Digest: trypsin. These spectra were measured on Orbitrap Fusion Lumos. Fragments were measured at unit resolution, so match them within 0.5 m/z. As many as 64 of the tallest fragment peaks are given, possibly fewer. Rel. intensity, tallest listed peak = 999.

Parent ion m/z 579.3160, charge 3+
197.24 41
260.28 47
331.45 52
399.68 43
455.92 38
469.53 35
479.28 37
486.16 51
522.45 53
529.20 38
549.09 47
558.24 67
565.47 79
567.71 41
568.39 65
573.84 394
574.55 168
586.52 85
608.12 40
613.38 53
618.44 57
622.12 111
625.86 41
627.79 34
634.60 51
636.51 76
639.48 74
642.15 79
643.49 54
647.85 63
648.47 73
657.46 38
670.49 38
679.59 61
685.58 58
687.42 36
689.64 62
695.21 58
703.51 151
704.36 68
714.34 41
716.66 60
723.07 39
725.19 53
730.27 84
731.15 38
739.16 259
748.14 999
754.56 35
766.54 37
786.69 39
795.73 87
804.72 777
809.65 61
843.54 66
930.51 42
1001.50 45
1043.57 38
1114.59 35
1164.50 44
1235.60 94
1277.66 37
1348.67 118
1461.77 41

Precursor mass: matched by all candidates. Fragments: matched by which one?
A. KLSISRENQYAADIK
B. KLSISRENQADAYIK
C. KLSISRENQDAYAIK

KLSISRENQDAYAIK, choice C. Matched b and y ions stand at 9 for A, 11 for B and 14 for C.

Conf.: high
Fragment assignments: y(2) 260.28; y(5) 565.47; y(11)++ 647.85; y(13)++ 748.14; y(14)++ 804.72; b(6) 685.58; b(10)++ 586.52; b(11)++ 622.12; b(12)++ 703.51; b(13)-H2O++ or b(13)-NH3++ 730.27; b(13)++ or y(13)-H2O++ 739.16; b(14)++ or y(14)-H2O++ 795.73